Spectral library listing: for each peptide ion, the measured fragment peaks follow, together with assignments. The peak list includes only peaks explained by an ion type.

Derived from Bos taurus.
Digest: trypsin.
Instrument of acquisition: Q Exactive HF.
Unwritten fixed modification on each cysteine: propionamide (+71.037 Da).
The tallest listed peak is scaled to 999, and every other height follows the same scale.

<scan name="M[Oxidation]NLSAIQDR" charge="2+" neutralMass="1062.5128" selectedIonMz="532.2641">
<masses>86.097 101.071 175.119 198.088 245.058 262.085 266.150 290.147 311.171 357.159 358.142 375.170 418.205 445.175 500.260 523.749 602.325 689.356 802.438 916.478</masses>
<heights>144 56 244 114 110 522 56 68 116 41 72 331 213 29 47 93 339 999 224 57</heights>
<label>"imm(L/I)" "imm(Q)" "y_1" "b_2-64" "b_2-17" "b_2" "y_4^2" "y_2" "b_3-64" "b_3-18" "b_3-17" "b_3" "y_3" "b_4-17" "precursor-64^2" "precursor-17^2" "y_5" "y_6" "y_7" "y_8"</label>
</scan>
Posterior probability: 0.99

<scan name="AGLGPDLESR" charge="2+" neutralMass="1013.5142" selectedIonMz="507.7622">
<masses>84.045 86.097 88.039 101.071 102.055 129.065 143.118 155.081 171.112 175.118 201.122 229.118 242.149 262.150 358.682 387.194 391.193 498.756 504.274 619.302 716.356 773.376</masses>
<heights>87 999 74 138 89 75 46 45 56 179 135 108 52 57 187 120 48 54 52 54 126 200</heights>
<label>"imm(E-18)" "imm(L/I)" "imm(D)" "a_2" "imm(E)" "b_2" "internal GL-28" "internal GP" "internal GL" "y_1" "internal DL-28" "internal DL" "b_3" "y_2" "y_6^2" "y_7^2" "y_3" "precursor-18^2" "y_4" "y_5" "y_6" "y_7"</label>
</scan>
Posterior probability: 0.99

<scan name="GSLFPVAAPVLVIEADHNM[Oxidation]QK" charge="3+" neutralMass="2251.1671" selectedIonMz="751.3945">
<masses>169.133 197.128 240.134 258.144 268.165 310.212 339.202 409.277 535.323 657.322 673.304 755.389 790.910 826.424 859.374 924.483 988.404 1037.504 1101.500 1200.563 1313.652 1445.771 1509.772</masses>
<heights>512 385 999 533 573 141 513 94 99 92 177 361 149 261 146 267 165 110 251 176 132 173 318</heights>
<label>"internal PV-28" "internal PV" "b_3-18" "b_3" "internal PVA" "internal PVL" "internal PVAA" "internal PVLV" "internal PVAAPV" "y_11^2" "y_5" "y_13^2" "y_14^2" "y_15^2" "y_7" "y_17^2" "y_8" "y_9-64" "y_9" "y_10" "y_11" "y_13-64" "y_13"</label>
</scan>
Posterior probability: 0.99

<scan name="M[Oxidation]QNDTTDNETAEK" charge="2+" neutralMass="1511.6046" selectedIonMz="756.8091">
<masses>147.113 276.101 347.191 691.323 806.357 907.390 1123.473 1237.504</masses>
<heights>574 999 427 423 556 890 788 844</heights>
<label>"y_1" "b_2" "y_3" "y_6" "y_7" "y_8" "y_10" "y_11"</label>
</scan>
Posterior probability: 0.99

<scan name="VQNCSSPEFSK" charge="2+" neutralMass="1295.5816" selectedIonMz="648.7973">
<masses>129.102 147.113 211.107 228.134 381.213 590.251 607.305 781.374 1069.455</masses>
<heights>520 471 420 999 476 456 579 587 951</heights>
<label>"y_1-18" "y_1" "b_2-17" "b_2" "y_3" "y_10-18^2" "y_5" "y_7" "y_9"</label>
</scan>
Posterior probability: 0.99